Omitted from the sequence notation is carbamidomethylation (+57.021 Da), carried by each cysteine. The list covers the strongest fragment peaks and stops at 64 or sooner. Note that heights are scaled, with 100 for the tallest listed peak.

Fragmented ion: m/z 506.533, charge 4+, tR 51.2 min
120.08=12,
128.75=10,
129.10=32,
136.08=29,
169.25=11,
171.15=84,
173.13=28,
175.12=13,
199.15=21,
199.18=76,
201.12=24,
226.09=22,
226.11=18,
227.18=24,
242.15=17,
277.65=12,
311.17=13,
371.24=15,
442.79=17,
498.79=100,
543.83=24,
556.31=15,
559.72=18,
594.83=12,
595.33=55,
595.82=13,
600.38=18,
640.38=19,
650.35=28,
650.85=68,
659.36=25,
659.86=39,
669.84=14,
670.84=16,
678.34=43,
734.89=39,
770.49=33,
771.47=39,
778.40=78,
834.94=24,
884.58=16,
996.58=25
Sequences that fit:
1) LIGALSIEDDPKMLHSRK [0.90]
PTMs: none; Formula: C88H151N25O27S; Explained intensity: 38%; Bonds covered: 7 of 17; Protein's organism: Pogona vitticeps; Order taken from the database: G3-A4, E8-D9, P11-K18
Fragment annotation: y1-H2O 129.10, a2 199.18, b2 227.18, IGA internal 242.15, y8++ 498.79, y9++ 556.31, y11++ 678.34, y12++ 734.89, y13++ 778.40, y14++ 834.94, y8 996.58

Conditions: Species in the dataset: Anolis carolinensis and Pogona vitticeps. The sample: material: back skin. Digestion: trypsin. Instrument: Orbitrap Exploris 480 (fragmentation by HCD).